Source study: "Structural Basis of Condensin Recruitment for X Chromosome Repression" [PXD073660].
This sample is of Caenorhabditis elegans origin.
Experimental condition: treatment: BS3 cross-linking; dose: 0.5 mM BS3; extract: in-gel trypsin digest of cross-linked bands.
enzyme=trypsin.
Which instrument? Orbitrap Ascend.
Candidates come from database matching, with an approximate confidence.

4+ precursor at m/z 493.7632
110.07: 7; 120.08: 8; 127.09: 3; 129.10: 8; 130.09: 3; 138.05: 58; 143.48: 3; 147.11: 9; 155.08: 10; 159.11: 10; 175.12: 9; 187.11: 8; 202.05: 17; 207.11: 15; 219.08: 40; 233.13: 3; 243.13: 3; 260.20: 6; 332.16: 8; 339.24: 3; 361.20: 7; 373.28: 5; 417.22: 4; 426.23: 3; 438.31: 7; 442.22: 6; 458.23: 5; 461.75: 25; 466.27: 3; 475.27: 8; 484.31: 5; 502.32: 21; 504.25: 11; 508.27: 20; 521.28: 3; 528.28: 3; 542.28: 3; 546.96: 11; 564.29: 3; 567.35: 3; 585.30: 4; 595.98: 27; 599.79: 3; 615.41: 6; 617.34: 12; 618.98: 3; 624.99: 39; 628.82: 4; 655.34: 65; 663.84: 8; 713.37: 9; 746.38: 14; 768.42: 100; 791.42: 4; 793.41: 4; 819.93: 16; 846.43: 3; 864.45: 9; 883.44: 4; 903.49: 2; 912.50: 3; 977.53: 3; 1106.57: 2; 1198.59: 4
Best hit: VSFGGVVKDSLHELSGGQR
Probability: 0.99
Other candidates: n/a
Chemical formula: C85H138N26O28 | Monoisotopic mass: 1971.0174 Da | Precursor mass error: +3.2 ppm | Matched intensity: 29% | Bonds covered: 14 of 18 | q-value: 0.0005 | Observed mass: 1971.024 Da
Fragment matches:
110.07  imm(H)
120.08  imm(F)
159.11  a2
175.12  y1
187.11  b2
417.22  y4
442.22  y8²⁺
504.25  y5
542.28  y10²⁺
546.96  y16³⁺
595.98  y17³⁺
599.79  y11²⁺
617.34  y6
624.99  y18³⁺
663.84  y12²⁺
713.37  y13²⁺
746.38  y7
791.42  y15²⁺
819.93  y16²⁺
883.44  y8
1198.59  y11